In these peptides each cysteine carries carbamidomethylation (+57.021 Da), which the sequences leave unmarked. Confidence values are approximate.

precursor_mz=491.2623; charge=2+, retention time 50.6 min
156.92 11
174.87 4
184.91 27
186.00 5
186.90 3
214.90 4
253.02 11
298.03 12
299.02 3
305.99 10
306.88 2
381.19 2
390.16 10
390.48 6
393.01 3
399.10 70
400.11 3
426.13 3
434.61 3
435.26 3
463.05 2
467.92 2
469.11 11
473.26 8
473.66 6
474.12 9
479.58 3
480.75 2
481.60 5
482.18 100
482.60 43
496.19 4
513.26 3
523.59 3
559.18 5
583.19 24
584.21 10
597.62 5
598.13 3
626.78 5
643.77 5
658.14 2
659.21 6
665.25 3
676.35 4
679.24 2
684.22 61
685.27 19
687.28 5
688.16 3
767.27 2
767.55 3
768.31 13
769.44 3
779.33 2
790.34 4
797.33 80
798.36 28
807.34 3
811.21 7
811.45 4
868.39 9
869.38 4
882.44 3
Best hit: LALTNYMR
Confidence in the match: secure, 99%
Other possibilities: none
Modifications: none | Calculated monoisotopic mass: 980.5113 Da | Precursor mass error: -1.3 ppm | Bonds covered: 7 of 7 | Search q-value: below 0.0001 | Order taken from the database: none
Assignments: a2 or y1-H2O (156.92); y1 (174.87); b2 (184.91); b3 (298.03); y2 (305.99); b4-H2O (381.19); y6-H2O(2+) (390.16); b4 or y6(2+) (399.10); y3 (469.11); p-H2O(2+) (482.18); b5-NH3 (496.19); b5 (513.26); y4 (583.19); y4 isotope (584.21); b6-NH3 (659.21); b6 (676.35); y5 (684.22); y5 isotope (685.27); b7-NH3 (790.34); y6 (797.33); y6 isotope (798.36); b7 (807.34); y7 (868.39); y7 isotope (869.38)

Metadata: Species of origin: Rhizobium cf. leguminosarum. Sample conditions: material: whole cell lysate; treatment: sulfoquinovose. Proteolysis was carried out with trypsin. Peptides were fragmented with CID and the spectra were recorded on LTQ Orbitrap Elite. Fragments were measured at unit resolution, so match them within 0.5 m/z.